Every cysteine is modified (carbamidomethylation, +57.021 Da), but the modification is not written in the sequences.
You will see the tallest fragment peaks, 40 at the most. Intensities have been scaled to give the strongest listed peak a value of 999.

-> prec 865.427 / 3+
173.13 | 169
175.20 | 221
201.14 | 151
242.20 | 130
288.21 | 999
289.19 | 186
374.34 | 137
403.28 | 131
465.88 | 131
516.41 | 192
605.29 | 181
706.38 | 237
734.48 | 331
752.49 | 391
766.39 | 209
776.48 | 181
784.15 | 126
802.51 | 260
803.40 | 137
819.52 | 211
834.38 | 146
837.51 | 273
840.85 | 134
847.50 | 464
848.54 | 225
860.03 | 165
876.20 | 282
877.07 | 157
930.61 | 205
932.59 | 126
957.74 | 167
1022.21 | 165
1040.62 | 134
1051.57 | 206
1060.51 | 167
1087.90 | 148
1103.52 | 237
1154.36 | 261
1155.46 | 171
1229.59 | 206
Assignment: unidentified
Neutral mass: 2593.259 Da

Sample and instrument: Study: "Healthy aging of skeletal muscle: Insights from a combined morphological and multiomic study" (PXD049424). The sample derives from Homo sapiens. Conditions of this sample: material: skeletal muscle biopsy; clinical group: healthy (no neuromuscular disorder); extract: whole tissue protein lysate, tryptic digest. The proteins were cleaved with trypsin. Mass spectrometer Orbitrap Fusion Lumos, fragmentation HCD. Expect fragment mass errors of up to 0.5 m/z.